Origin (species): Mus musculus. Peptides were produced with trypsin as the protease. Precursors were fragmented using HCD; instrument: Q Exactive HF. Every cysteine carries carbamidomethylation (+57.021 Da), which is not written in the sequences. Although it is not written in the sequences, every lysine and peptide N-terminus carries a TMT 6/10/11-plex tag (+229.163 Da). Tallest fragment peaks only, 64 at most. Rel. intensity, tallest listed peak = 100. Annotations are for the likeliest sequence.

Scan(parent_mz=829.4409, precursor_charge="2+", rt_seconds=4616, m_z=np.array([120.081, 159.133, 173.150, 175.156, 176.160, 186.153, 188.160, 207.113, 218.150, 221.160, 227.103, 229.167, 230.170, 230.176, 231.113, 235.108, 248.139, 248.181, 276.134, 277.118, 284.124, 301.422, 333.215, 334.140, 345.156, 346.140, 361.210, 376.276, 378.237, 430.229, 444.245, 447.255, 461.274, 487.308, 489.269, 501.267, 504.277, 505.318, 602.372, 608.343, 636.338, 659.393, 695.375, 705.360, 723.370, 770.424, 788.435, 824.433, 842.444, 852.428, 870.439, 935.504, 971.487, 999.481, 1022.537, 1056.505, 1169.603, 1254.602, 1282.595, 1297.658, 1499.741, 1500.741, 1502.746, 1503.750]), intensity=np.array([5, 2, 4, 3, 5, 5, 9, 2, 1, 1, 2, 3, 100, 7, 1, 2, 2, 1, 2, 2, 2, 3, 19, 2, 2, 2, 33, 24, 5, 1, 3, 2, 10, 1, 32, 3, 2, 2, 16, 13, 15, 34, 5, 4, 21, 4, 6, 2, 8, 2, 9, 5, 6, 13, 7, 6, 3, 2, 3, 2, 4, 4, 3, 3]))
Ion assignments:
y1	376.276
y2	505.318
y3	602.372
y4	659.393
y5	788.435
y6	935.504
y7	1022.537
y8	1169.603
y9	1297.658
b1	361.210
b2	489.269
b3	636.338
b4	723.370
b5	870.439
b6	999.481
b7	1056.505
b9	1282.595
y2-H2O	487.308
y5-H2O	770.424
b4-H2O	705.360
b5-H2O	852.428
a1	333.215
a2	461.274
a3	608.343
a4	695.375
a5	842.444
a6	971.487
a9	1254.602
int. FS-CO	207.113
int. PE	227.103
int. FS	235.108
int. QF-CO	248.139
int. QF	276.134
int. FE	277.118
int. EGP	284.124
int. FEG	334.140
imm. F	120.081
tag ion	230.170
ID: MQFSFEGPEK, probability 99%
Mods: only the fixed ones; Chemical formula: C70[13C]8H118N14[15N]2O21S; Source protein: IQ motif and SEC7 domain-containing protein 1 (Iqsec1, Q8R0S2); Protein positions: 176-185; Taxon: Mus musculus; Observed mass: 1656.867 Da; Order not shown by the fragments: none